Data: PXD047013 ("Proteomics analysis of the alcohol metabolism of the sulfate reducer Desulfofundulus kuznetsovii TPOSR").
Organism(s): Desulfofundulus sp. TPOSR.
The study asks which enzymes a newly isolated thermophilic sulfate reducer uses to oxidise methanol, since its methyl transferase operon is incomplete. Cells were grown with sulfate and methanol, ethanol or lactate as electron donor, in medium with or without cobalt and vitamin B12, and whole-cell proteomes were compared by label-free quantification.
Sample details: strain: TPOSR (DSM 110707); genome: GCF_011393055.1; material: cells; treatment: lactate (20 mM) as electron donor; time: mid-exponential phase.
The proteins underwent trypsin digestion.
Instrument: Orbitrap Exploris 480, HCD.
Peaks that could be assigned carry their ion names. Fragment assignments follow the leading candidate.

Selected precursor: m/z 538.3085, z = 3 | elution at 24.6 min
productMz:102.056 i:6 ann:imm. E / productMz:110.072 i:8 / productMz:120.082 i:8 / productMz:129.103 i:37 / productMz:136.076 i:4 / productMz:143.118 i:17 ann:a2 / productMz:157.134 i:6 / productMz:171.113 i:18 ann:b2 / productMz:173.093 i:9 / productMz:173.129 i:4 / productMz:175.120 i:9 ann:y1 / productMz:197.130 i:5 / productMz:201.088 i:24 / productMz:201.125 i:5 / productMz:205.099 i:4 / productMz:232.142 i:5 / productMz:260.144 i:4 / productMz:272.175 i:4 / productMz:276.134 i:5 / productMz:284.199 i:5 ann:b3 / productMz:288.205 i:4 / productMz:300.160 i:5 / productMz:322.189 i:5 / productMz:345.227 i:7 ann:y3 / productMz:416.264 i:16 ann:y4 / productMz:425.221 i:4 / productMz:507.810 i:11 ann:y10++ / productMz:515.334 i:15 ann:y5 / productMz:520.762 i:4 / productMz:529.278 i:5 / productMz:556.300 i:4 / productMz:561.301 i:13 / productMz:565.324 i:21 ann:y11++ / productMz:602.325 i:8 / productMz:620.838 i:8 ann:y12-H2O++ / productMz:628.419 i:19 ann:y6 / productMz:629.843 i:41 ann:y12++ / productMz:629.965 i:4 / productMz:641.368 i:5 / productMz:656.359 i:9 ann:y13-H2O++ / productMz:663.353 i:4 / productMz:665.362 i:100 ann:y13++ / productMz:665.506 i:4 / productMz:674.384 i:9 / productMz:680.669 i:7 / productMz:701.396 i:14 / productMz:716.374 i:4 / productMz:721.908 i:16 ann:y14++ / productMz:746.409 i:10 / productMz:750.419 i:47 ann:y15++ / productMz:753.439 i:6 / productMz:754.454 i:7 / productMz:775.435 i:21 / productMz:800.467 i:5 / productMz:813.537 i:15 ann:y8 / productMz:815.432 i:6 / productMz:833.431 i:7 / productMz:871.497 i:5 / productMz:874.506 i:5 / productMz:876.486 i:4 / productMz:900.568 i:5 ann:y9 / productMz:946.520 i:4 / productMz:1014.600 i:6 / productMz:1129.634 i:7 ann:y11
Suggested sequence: LGIAEDNSGKLVAAVR (99%)
Modifications: none
Formula: C69H121N21O23
Theoretical neutral mass: 1611.8944 Da
Precursor mass error: +5.7 ppm
Explained intensity: 55%
Cleavages seen: 13 of 15
Source protein: MinD superfamily P-loop ATPase, contains an inserted ferredoxin domain (SAMN02745219_02246, A0A1M6I8J5)
Position in protein: 134-149
Neutral mass: 1611.904 Da
Looks chimeric with: AEVTLTIDGR, charge 2, m/z 537.79; its peaks: b2 201.09; y2 232.14; b3 300.16; y5 561.30; y6 674.38; y7 775.44; y8 874.51